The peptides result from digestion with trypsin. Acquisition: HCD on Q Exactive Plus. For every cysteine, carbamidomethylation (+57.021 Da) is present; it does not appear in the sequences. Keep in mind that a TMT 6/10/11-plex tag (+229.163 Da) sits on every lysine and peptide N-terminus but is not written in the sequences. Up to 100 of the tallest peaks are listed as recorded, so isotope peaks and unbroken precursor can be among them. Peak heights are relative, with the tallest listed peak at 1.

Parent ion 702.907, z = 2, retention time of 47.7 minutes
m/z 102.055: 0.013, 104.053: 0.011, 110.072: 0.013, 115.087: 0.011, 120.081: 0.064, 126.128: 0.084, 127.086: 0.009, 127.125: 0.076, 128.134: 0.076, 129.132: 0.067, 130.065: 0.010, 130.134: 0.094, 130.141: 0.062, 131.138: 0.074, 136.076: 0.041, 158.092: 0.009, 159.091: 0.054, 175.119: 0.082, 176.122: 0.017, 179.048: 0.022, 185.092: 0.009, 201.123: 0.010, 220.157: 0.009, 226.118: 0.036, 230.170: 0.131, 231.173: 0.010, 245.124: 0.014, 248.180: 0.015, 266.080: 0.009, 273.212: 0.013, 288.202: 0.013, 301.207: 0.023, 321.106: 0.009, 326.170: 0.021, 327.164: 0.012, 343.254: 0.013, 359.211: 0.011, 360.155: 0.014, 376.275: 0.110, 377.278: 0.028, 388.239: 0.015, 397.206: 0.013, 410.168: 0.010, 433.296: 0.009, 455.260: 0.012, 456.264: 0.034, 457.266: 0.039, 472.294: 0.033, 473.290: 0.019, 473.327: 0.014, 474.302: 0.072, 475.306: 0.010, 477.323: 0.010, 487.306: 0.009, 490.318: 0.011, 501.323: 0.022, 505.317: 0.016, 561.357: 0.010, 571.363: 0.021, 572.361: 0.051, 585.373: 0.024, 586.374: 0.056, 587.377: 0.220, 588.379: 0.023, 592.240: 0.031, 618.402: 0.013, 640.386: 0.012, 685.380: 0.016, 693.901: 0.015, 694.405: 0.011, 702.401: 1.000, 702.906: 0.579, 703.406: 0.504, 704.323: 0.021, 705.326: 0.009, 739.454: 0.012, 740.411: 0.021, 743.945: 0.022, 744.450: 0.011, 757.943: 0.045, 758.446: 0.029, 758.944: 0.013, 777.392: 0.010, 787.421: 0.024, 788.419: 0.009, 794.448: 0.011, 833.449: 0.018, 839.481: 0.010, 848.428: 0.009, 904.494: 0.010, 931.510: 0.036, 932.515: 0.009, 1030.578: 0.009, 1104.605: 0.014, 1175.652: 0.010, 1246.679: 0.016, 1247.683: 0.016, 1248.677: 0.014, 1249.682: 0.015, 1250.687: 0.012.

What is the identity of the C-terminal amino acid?
Arginine (R).

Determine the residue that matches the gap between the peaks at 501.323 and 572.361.
A residue mass of 71.037, that of alanine (A), matches the observed gap of 71.038.

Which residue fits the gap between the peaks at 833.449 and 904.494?
It works out to 71.045, which fits alanine (A) (residue mass 71.037).

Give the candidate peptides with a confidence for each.
ASLAPFDVLSR
Posterior probability: 0.99

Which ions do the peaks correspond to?
120.08 F immonium, 126.13 reporter, 127.13 reporter, 128.13 reporter, 129.13 reporter, 130.13 reporter, 130.14 reporter, 131.14 reporter, 158.09 y1-17, 175.12 y1, 176.12 y1 M+1, 230.17 whole tag, 231.17 whole tag M+1, 245.12 y2-17, 273.21 a1, 301.21 b1, 360.16 int PFD, 388.24 b2, 473.33 a3, 474.30 y4, 475.31 y4 M+1, 501.32 b3, 572.36 b4, 693.90 parent-18(2+), 694.41 parent-18(2+) M+1, 702.91 parent(2+), 703.41 parent(2+) M+1, 833.45 y7, 904.49 y8, 931.51 b7, 932.52 b7 M+1, 1030.58 b8, 1104.61 y10

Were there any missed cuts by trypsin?
Missed sites: 0.

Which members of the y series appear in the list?
y1, y4, y7, y8 and y10.